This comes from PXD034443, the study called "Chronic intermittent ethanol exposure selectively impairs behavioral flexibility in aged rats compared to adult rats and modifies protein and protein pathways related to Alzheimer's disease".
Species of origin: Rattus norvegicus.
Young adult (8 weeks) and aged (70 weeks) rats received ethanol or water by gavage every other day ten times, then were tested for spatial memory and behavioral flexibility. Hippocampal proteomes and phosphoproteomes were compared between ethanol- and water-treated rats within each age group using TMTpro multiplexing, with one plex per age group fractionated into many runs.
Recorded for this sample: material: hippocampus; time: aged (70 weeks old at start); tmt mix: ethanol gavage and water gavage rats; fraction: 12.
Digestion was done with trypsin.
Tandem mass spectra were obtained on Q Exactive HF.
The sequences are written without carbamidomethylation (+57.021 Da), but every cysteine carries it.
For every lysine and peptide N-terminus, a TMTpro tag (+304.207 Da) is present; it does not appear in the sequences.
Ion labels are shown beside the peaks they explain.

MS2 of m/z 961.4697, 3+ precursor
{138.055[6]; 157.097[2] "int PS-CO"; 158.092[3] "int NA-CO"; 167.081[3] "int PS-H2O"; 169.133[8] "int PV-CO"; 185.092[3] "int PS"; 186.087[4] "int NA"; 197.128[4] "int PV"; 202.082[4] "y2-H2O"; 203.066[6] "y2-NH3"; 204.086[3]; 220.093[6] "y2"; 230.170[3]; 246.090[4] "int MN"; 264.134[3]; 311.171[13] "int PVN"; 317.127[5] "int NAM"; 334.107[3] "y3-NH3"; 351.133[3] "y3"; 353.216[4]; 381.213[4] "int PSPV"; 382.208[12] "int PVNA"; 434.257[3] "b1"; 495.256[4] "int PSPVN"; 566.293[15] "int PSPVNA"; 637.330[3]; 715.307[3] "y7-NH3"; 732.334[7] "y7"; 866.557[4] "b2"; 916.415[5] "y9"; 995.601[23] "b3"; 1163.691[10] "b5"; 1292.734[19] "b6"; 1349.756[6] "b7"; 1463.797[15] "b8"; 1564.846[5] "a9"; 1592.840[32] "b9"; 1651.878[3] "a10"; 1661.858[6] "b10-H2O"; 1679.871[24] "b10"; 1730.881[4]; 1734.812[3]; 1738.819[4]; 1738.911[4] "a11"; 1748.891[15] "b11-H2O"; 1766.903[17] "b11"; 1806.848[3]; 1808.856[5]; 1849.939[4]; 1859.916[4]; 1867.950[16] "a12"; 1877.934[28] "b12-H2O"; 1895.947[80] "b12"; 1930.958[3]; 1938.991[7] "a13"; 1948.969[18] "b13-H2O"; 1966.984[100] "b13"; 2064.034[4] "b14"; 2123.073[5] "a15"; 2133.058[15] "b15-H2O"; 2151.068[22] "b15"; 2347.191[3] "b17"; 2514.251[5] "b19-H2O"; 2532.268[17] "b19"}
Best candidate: EKEPAEGNESSEAPSPVNAMNS
Conf.: 99%
PTMs: only the fixed ones
Calculated mass: 2881.3897 Da
Precursor mass error: -0.8 ppm
Share of listed intensity explained: 92%
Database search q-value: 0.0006
Neutral mass: 2881.387 Da
Cleavage: one end was not made by the enzyme